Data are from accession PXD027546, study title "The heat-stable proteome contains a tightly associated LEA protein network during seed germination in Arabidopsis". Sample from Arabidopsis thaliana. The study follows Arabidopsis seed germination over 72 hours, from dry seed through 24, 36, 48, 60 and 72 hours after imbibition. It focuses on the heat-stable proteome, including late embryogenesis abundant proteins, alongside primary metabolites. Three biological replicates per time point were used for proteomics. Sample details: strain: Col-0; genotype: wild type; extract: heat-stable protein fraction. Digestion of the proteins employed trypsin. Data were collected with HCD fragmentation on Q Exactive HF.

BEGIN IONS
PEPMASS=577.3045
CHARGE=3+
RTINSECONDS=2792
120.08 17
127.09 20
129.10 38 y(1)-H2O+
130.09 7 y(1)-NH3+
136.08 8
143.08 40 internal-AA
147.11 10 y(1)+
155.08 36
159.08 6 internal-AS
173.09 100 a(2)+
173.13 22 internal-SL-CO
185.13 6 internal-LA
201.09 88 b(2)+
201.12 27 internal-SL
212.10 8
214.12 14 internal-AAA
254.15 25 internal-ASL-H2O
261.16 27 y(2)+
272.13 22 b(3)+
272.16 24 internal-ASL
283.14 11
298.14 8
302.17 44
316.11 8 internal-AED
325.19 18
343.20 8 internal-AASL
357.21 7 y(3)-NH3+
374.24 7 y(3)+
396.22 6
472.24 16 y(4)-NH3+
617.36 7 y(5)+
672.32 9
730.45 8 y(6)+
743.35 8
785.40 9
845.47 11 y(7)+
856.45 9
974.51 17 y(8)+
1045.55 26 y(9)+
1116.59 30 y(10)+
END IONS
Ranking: {"AEAAASLAAEDLKDINK": 0.99}
Modified residues: none
Error: +1.3 ppm
Matched intensity: 74%
Bonds covered: 11 of 16
Precursor neutral mass: 1728.892 Da
Order taken from the database: A1-E2, A4-L7, K13-D14